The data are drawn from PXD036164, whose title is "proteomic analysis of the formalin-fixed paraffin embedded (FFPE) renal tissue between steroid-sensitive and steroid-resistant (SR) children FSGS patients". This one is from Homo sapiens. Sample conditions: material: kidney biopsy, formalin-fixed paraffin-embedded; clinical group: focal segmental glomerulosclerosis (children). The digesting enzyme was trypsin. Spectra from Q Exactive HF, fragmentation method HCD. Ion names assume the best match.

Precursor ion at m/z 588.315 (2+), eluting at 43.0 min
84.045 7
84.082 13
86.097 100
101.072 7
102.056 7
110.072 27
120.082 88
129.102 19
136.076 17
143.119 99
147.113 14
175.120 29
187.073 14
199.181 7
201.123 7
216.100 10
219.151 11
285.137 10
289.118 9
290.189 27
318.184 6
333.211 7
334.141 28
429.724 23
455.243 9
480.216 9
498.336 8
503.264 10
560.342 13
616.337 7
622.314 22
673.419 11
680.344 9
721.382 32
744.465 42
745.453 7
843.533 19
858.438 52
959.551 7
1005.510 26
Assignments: 86.097 (immonium L/I), 110.072 (immonium H), 120.082 (immonium F), 143.119 (a1), 175.120 (y1), 285.137 (internal-FH), 290.189 (a2), 318.184 (b2), 429.724 (y6 2+), 455.243 (b3), 622.314 (y4), 721.382 (y5), 858.438 (y6), 1005.510 (y7)
Rank 1: [Carbamidomethyl]-IFHVNWFR
Chance of being right: 80%
Neutral mass: 1174.615 Da